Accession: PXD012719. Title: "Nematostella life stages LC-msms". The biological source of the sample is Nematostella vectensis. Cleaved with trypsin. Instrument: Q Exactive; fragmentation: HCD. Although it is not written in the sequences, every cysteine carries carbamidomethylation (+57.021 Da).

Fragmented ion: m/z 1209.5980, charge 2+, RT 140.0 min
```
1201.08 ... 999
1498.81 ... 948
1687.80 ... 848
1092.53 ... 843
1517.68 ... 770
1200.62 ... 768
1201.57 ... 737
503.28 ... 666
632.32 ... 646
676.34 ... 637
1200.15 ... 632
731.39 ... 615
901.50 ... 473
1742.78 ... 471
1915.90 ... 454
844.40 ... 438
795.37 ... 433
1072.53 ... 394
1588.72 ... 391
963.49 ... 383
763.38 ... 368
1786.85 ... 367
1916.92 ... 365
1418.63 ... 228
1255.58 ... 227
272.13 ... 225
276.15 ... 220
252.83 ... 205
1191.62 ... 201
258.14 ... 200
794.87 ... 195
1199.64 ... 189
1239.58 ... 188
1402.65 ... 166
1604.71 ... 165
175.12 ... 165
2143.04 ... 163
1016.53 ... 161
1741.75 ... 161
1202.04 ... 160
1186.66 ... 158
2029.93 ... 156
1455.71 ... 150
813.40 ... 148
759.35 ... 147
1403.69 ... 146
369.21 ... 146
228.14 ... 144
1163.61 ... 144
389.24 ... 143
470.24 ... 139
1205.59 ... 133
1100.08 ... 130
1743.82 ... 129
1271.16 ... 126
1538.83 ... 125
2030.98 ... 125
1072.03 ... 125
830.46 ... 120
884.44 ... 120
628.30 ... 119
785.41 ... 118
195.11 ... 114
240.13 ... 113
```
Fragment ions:
* 276.15 = y2 +EK
* 389.24 = y3 +L
* 503.28 = y4 +N
* 632.32 = y5 +E
* 731.39 = y6 +V
* 830.46 = y7 +V
* 901.50 = y8 +A
* 1016.53 = y9 +D
* 1163.61 = y10 +F
* 1455.71 = y12 +EY
* 272.13 = b2 +RD
* 676.34 = b5 +QYL
* 763.38 = b6 +S
* 963.49 = b8 +TV
* 1092.53 = b9 +E
* 1255.58 = b10 +Y
* 628.30 = b10^2+
* 1402.65 = b11 +F
* 1517.68 = b12 +D
* 759.35 = b12^2+
* 1588.72 = b13 +A
* 794.87 = b13^2+
* 1687.80 = b14 +V
* 844.40 = b14^2+
* 1786.85 = b15 +V
* 1915.90 = b16 +E
* 2029.93 = b17 +N
* 2143.04 = b18 +L
* 1072.03 = b18^2+
* 258.14 = y2-H2O
* 1201.08 = precursor-NH3^2+
* 228.14 = int. NL
Candidate: RDQYLSTVEYFDAVVENLEK (99%)
Modifications: none | Calculated mass: 2417.1751 Da | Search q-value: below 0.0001 | From protein: Isocitrate dehydrogenase [NADP] (NEMVEDRAFT_v1g205753, A7S2F7) | Residues: 370-389 | Taxon: Nematostella vectensis